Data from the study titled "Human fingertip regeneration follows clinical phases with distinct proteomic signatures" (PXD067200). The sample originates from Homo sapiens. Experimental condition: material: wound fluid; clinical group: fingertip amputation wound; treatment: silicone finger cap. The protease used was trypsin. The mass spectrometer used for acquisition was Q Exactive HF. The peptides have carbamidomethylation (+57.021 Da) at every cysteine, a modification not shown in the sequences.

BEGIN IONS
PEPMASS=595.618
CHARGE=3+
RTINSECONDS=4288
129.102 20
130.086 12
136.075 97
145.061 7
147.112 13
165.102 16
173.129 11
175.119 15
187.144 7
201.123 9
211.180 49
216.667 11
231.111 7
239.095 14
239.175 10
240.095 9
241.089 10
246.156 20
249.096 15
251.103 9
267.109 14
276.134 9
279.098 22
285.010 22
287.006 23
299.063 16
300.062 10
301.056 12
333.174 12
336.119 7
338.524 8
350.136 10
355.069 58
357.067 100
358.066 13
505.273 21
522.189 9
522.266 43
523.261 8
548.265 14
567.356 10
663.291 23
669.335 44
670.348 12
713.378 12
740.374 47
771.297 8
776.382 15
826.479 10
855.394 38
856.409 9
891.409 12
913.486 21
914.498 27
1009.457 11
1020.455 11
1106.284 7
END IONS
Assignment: [+26.0157]-VIEHIM[+15.9949]EDLDTNADK 85%
Calculated mass: 1783.8298 Da; Matched intensity: 20%; Bonds covered: 9 of 14; Protein: Protein S100-A9 (S100A9, P06702); Position in protein: 58-72; Observed mass: 1783.832 Da
Peak labels: y1-18 = 129.102; y1-17 = 130.086; y1 = 147.112; a2 = 211.180; b2 = 239.175; y3 = 333.174; b4 = 505.273; y5 = 548.265; y6 = 663.291; y7 = 776.382; y8 = 891.409; b8 = 1009.457; y9 = 1020.455